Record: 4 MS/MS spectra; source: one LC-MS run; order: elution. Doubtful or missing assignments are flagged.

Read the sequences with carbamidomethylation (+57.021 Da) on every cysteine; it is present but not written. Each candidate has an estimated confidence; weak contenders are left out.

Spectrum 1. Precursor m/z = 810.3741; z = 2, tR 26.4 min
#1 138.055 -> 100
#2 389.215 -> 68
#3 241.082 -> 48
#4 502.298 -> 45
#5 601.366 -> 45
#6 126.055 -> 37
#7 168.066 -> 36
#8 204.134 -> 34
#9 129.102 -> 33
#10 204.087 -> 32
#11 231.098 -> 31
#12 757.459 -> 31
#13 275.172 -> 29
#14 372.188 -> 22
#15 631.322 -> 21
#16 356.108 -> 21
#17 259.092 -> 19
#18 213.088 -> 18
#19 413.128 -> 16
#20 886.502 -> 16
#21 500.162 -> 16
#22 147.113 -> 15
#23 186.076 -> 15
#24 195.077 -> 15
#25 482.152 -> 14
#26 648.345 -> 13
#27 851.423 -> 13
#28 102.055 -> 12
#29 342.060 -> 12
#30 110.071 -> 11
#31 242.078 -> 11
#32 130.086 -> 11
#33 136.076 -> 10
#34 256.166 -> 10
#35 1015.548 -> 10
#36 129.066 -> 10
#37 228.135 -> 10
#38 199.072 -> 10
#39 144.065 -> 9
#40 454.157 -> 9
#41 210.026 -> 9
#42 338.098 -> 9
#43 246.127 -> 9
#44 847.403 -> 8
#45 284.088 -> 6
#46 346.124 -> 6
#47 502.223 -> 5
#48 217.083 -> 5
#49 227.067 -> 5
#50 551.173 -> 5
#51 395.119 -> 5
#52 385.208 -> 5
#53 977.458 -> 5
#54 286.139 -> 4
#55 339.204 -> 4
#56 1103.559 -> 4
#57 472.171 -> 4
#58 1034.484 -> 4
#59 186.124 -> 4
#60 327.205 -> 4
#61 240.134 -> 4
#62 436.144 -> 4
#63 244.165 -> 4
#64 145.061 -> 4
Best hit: EEDGSSEEGVVINAGK
Estimated confidence: 99%
PTMs: none
Calculated mass: 1618.7322 Da
Identified fragments:
#1 138.055 -> 100 none
#2 389.215 -> 68 y4
#3 241.082 -> 48 b2-H2O
#4 502.298 -> 45 y5
#5 601.366 -> 45 y6
#6 126.055 -> 37 none
#7 168.066 -> 36 none
#8 204.134 -> 34 y2
#9 129.102 -> 33 y1-H2O
#10 204.087 -> 32 none
#11 231.098 -> 31 a2
#12 757.459 -> 31 y8
#13 275.172 -> 29 y3
#14 372.188 -> 22 y4-NH3
#15 631.322 -> 21 none
#16 356.108 -> 21 b3-H2O
#17 259.092 -> 19 b2
#18 213.088 -> 18 none
#19 413.128 -> 16 b4-H2O
#20 886.502 -> 16 y9
#21 500.162 -> 16 b5-H2O
#22 147.113 -> 15 y1
#23 186.076 -> 15 none
#24 195.077 -> 15 none
#25 482.152 -> 14 none
#26 648.345 -> 13 none
#27 851.423 -> 13 none
#28 102.055 -> 12 a1
#29 342.060 -> 12 none
#30 110.071 -> 11 none
#31 242.078 -> 11 none
#32 130.086 -> 11 y1-NH3
#33 136.076 -> 10 none
#34 256.166 -> 10 internal-GVV
#35 1015.548 -> 10 y10
#36 129.066 -> 10 internal-AG
#37 228.135 -> 10 internal-IN
#38 199.072 -> 10 internal-SE-H2O
#39 144.065 -> 9 none
#40 454.157 -> 9 none
#41 210.026 -> 9 none
#42 338.098 -> 9 none
#43 246.127 -> 9 none
#44 847.403 -> 8 none
#45 284.088 -> 6 none
#46 346.124 -> 6 a3
#47 502.223 -> 5 none
#48 217.083 -> 5 internal-SE
#49 227.067 -> 5 none
#50 551.173 -> 5 none
#51 395.119 -> 5 none
#52 385.208 -> 5 internal-EGVV
#53 977.458 -> 5 none
#54 286.139 -> 4 internal-EGV
#55 339.204 -> 4 none
#56 1103.559 -> 4 none
#57 472.171 -> 4 none
#58 1034.484 -> 4 none
#59 186.124 -> 4 y2-H2O
#60 327.205 -> 4 internal-VIN
#61 240.134 -> 4 none
#62 436.144 -> 4 none
#63 244.165 -> 4 none
#64 145.061 -> 4 internal-GS

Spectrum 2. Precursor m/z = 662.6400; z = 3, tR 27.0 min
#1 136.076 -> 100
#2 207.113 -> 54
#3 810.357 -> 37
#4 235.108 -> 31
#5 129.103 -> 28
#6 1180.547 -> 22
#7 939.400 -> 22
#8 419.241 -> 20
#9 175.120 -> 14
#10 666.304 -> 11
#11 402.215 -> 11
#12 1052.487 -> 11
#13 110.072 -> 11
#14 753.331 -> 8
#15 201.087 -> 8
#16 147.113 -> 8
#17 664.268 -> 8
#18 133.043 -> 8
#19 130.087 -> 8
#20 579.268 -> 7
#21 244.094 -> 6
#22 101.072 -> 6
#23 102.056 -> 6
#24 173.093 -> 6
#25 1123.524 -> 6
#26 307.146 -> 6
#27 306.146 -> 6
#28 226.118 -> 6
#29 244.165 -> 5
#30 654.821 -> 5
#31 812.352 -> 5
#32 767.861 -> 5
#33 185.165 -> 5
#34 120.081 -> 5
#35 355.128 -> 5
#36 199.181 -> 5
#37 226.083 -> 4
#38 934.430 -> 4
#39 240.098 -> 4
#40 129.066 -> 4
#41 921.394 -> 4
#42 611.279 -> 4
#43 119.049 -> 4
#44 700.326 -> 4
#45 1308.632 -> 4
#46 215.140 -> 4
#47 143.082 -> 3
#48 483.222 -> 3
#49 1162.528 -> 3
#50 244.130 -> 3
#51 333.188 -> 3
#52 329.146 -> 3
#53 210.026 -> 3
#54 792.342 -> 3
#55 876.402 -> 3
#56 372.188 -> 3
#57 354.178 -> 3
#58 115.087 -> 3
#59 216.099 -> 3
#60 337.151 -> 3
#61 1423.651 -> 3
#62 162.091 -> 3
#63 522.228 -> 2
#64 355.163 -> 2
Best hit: YAAEQDKGALEGSSCPFR
Estimated confidence: 99%
PTMs: only the fixed ones
Calculated mass: 1984.8949 Da
Identified fragments:
#1 136.076 -> 100 imm(Y)
#2 207.113 -> 54 a2
#3 810.357 -> 37 y7
#4 235.108 -> 31 b2
#5 129.103 -> 28 none
#6 1180.547 -> 22 y11
#7 939.400 -> 22 y8
#8 419.241 -> 20 y3
#9 175.120 -> 14 y1
#10 666.304 -> 11 y5
#11 402.215 -> 11 y3-NH3
#12 1052.487 -> 11 y9
#13 110.072 -> 11 none
#14 753.331 -> 8 y6
#15 201.087 -> 8 internal-AE
#16 147.113 -> 8 none
#17 664.268 -> 8 none
#18 133.043 -> 8 imm(C(cam))
#19 130.087 -> 8 none
#20 579.268 -> 7 y4
#21 244.094 -> 6 internal-QD
#22 101.072 -> 6 imm(Q)
#23 102.056 -> 6 imm(E)
#24 173.093 -> 6 internal-AE-CO
#25 1123.524 -> 6 y10
#26 307.146 -> 6 none
#27 306.146 -> 6 b3
#28 226.118 -> 6 none
#29 244.165 -> 5 none
#30 654.821 -> 5 y12++
#31 812.352 -> 5 none
#32 767.861 -> 5 y14-NH3++
#33 185.165 -> 5 none
#34 120.081 -> 5 imm(F)
#35 355.128 -> 5 none
#36 199.181 -> 5 none
#37 226.083 -> 4 none
#38 934.430 -> 4 b9
#39 240.098 -> 4 none
#40 129.066 -> 4 internal-GA
#41 921.394 -> 4 y8-H2O
#42 611.279 -> 4 none
#43 119.049 -> 4 none
#44 700.326 -> 4 none
#45 1308.632 -> 4 y12
#46 215.140 -> 4 none
#47 143.082 -> 3 internal-AA
#48 483.222 -> 3 none
#49 1162.528 -> 3 y11-H2O
#50 244.130 -> 3 internal-DK
#51 333.188 -> 3 none
#52 329.146 -> 3 internal-AEQ
#53 210.026 -> 3 none
#54 792.342 -> 3 y7-H2O
#55 876.402 -> 3 y16++
#56 372.188 -> 3 internal-QDK
#57 354.178 -> 3 none
#58 115.087 -> 3 internal-AA-CO
#59 216.099 -> 3 internal-QD-CO
#60 337.151 -> 3 none
#61 1423.651 -> 3 y13
#62 162.091 -> 3 none
#63 522.228 -> 2 none
#64 355.163 -> 2 none

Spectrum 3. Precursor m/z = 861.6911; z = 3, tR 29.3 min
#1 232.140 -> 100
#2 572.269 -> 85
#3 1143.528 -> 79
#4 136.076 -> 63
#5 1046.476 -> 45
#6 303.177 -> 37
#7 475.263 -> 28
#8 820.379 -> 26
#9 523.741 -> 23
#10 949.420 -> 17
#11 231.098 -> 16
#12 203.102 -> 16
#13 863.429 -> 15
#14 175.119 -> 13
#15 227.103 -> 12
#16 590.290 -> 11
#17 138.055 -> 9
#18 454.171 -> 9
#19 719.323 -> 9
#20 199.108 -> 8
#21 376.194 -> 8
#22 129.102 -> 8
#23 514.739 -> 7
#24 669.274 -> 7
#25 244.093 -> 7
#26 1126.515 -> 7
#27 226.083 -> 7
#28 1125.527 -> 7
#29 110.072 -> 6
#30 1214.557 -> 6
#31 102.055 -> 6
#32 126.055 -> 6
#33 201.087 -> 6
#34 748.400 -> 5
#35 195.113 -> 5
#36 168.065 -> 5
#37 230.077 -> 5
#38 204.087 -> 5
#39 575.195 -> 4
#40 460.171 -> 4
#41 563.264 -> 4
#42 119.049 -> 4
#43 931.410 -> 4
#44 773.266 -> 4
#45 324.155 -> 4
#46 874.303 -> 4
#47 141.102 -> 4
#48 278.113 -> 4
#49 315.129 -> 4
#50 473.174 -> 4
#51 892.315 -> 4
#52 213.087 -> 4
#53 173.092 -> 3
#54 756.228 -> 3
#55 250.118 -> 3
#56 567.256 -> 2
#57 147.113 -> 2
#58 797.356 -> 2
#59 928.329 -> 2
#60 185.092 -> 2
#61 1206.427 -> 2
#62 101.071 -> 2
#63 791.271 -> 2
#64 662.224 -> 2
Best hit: TENN[+0.9840]DSETAENYAPPETEDVSNR
Estimated confidence: 55%
Also possible: TEN[+0.9840]NDSETAENYAPPETEDVSNR, 40%
Identified fragments (top candidate):
#1 232.140 -> 100 none
#2 572.269 -> 85 y10++
#3 1143.528 -> 79 y10
#4 136.076 -> 63 imm(Y)
#5 1046.476 -> 45 y9
#6 303.177 -> 37 none
#7 475.263 -> 28 y4
#8 820.379 -> 26 y7
#9 523.741 -> 23 y9++
#10 949.420 -> 17 y8
#11 231.098 -> 16 b2
#12 203.102 -> 16 a2
#13 863.429 -> 15 none
#14 175.119 -> 13 y1
#15 227.103 -> 12 internal-PE
#16 590.290 -> 11 y5
#17 138.055 -> 9 none
#18 454.171 -> 9 none
#19 719.323 -> 9 none
#20 199.108 -> 8 internal-PE-CO
#21 376.194 -> 8 y3
#22 129.102 -> 8 none
#23 514.739 -> 7 y9-H2O++
#24 669.274 -> 7 internal-PPETED
#25 244.093 -> 7 internal-EN
#26 1126.515 -> 7 none
#27 226.083 -> 7 internal-EN-H2O
#28 1125.527 -> 7 y10-H2O
#29 110.072 -> 6 none
#30 1214.557 -> 6 y11
#31 102.055 -> 6 imm(E)
#32 126.055 -> 6 none
#33 201.087 -> 6 internal-AE
#34 748.400 -> 5 none
#35 195.113 -> 5 internal-PP
#36 168.065 -> 5 none
#37 230.077 -> 5 internal-NN[+0.9840]
#38 204.087 -> 5 none
#39 575.195 -> 4 b5
#40 460.171 -> 4 b4
#41 563.264 -> 4 y10-H2O++
#42 119.049 -> 4 none
#43 931.410 -> 4 y8-H2O
#44 773.266 -> 4 b7-H2O
#45 324.155 -> 4 internal-PPE
#46 874.303 -> 4 b8-H2O
#47 141.102 -> 4 none
#48 278.113 -> 4 internal-NY
#49 315.129 -> 4 internal-AEN
#50 473.174 -> 4 none
#51 892.315 -> 4 b8
#52 213.087 -> 4 b2-H2O
#53 173.092 -> 3 internal-TA
#54 756.228 -> 3 none
#55 250.118 -> 3 internal-NY-CO
#56 567.256 -> 2 none
#57 147.113 -> 2 none
#58 797.356 -> 2 none
#59 928.329 -> 2 none
#60 185.092 -> 2 none
#61 1206.427 -> 2 none
#62 101.071 -> 2 none
#63 791.271 -> 2 b7
#64 662.224 -> 2 b6

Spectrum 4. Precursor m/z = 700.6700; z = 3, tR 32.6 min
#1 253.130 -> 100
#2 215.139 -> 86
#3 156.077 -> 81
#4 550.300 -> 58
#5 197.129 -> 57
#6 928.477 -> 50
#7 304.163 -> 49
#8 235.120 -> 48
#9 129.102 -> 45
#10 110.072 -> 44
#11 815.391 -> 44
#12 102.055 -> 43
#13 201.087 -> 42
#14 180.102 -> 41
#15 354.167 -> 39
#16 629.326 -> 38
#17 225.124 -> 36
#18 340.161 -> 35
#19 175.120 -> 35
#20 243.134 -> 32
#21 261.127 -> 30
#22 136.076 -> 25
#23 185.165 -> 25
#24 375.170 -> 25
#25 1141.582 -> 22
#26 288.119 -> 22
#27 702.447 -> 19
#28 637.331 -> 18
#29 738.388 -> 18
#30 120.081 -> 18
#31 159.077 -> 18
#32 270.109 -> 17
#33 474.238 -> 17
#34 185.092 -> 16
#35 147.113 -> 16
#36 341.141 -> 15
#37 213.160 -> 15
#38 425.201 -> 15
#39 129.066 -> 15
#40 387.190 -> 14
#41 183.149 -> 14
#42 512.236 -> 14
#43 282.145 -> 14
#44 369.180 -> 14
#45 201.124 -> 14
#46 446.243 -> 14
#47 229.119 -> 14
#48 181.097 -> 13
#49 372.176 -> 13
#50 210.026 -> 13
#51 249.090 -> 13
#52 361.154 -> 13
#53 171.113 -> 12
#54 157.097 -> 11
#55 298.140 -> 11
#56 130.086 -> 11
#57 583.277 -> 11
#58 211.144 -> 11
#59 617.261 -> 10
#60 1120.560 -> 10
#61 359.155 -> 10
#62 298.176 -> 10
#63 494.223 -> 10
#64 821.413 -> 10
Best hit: EIEASAEVSPTTM[+15.9949]TSPISPH
Estimated confidence: 90%
PTMs: oxidation on M13
Calculated mass: 2098.9729 Da
Identified fragments:
#1 253.130 -> 100 y2
#2 215.139 -> 86 a2
#3 156.077 -> 81 y1
#4 550.300 -> 58 y5
#5 197.129 -> 57 none
#6 928.477 -> 50 none
#7 304.163 -> 49 none
#8 235.120 -> 48 y2-H2O
#9 129.102 -> 45 none
#10 110.072 -> 44 imm(H)
#11 815.391 -> 44 none
#12 102.055 -> 43 a1
#13 201.087 -> 42 none
#14 180.102 -> 41 none
#15 354.167 -> 39 b3-H2O
#16 629.326 -> 38 none
#17 225.124 -> 36 b2-H2O
#18 340.161 -> 35 y3
#19 175.120 -> 35 none
#20 243.134 -> 32 b2
#21 261.127 -> 30 none
#22 136.076 -> 25 none
#23 185.165 -> 25 none
#24 375.170 -> 25 none
#25 1141.582 -> 22 none
#26 288.119 -> 22 internal-EAS
#27 702.447 -> 19 none
#28 637.331 -> 18 y6
#29 738.388 -> 18 y7
#30 120.081 -> 18 none
#31 159.077 -> 18 none
#32 270.109 -> 17 internal-EAS-H2O
#33 474.238 -> 17 none
#34 185.092 -> 16 none
#35 147.113 -> 16 none
#36 341.141 -> 15 none
#37 213.160 -> 15 none
#38 425.201 -> 15 b4-H2O
#39 129.066 -> 15 none
#40 387.190 -> 14 internal-SAEV
#41 183.149 -> 14 none
#42 512.236 -> 14 b5-H2O
#43 282.145 -> 14 none
#44 369.180 -> 14 none
#45 201.124 -> 14 none
#46 446.243 -> 14 none
#47 229.119 -> 14 none
#48 181.097 -> 13 none
#49 372.176 -> 13 b3
#50 210.026 -> 13 none
#51 249.090 -> 13 none
#52 361.154 -> 13 none
#53 171.113 -> 12 none
#54 157.097 -> 11 none
#55 298.140 -> 11 none
#56 130.086 -> 11 none
#57 583.277 -> 11 b6-H2O
#58 211.144 -> 11 none
#59 617.261 -> 10 none
#60 1120.560 -> 10 y11-CH4SO
#61 359.155 -> 10 internal-EASA
#62 298.176 -> 10 internal-SPI
#63 494.223 -> 10 none
#64 821.413 -> 10 y8-CH4SO

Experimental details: The sample was taken from Homo sapiens. Experimental condition: material: ejaculated spermatozoa. Fragmentation | HCD.